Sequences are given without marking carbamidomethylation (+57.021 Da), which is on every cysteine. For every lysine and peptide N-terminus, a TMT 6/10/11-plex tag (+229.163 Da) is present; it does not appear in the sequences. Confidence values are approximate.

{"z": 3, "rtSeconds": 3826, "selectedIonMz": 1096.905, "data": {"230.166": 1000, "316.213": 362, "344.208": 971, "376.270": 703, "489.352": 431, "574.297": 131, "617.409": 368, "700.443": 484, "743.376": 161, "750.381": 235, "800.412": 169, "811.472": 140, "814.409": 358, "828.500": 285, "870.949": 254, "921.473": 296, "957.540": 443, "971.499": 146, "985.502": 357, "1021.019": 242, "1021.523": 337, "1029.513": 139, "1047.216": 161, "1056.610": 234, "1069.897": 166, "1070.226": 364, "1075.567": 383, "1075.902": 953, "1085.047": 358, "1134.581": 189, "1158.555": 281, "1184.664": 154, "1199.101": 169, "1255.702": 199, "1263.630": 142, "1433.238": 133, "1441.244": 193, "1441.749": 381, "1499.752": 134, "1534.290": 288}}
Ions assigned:
ion	m/z
cleaved tag	230.166
a1	316.213
b1	344.208
y1	376.270
y2	489.352
y3	617.409
y4-CH4SO	700.443
b5	743.376
b11²⁺	750.381
b12²⁺	814.409
y5-CH4SO	828.500
b13²⁺	870.949
b14²⁺	921.473
y6-CH4SO	957.540
b15²⁺	985.502
b16²⁺	1021.019
b16²⁺+i	1021.523
b7-NH3	1029.513
y7-CH4SO	1056.610
p-CH4SO³⁺	1075.567
p-CH4SO³⁺+i	1075.902
b17²⁺	1085.047
b18²⁺	1134.581
b8-NH3	1158.555
y8-CH4SO	1184.664
b19²⁺	1199.101
y9-CH4SO	1255.702
b11	1499.752
What it could be:
1) NPSTNFREPVQQLTQAQVEQM[+15.9949]QLK (confident)
Formula: C136[13C]8H236N38[15N]2O45S
Intensity explained: 81%
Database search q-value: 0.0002
Taxon: Mus musculus

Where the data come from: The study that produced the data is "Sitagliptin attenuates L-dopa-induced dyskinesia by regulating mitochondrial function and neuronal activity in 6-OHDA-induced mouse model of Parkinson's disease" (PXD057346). Species sampled: Mus musculus. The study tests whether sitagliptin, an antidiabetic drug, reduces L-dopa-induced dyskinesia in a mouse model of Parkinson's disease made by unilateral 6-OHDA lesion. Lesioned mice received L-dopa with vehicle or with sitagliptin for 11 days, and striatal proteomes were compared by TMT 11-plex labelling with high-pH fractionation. Conditions of this sample: run type: fraction series; material: striatum; mixed conditions: vehicle + L-dopa and sitagliptin + L-dopa; fraction: fraction 07. Digestion was done with trypsin. Spectra were acquired by HCD fragmentation; the instrument was Orbitrap Exploris 240.